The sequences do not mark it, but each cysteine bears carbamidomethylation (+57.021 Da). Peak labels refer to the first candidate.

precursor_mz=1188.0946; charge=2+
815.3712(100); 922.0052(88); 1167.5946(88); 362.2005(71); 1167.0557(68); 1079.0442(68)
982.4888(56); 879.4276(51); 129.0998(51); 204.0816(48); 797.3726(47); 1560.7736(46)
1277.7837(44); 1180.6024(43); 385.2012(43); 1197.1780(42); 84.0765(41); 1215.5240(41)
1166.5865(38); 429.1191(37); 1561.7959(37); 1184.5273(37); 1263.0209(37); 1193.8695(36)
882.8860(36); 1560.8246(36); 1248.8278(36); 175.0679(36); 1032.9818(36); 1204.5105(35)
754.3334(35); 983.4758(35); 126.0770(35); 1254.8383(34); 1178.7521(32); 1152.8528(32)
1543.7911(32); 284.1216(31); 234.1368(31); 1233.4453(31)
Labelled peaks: nothing assigned
Proposed peptide: unknown

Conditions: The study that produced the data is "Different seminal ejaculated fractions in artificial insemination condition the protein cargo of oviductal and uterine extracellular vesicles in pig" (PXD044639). The sample comes from Sus scrofa domesticus. Sample conditions: strain: Large White x Landrace crossbred sows; time: day 6 after onset of estrus or insemination; method: Agilent 6550 Q-TOF, reversed-phase C18, positive ESI, auto MS/MS. The protease used was trypsin. Method used for fragmentation: CID.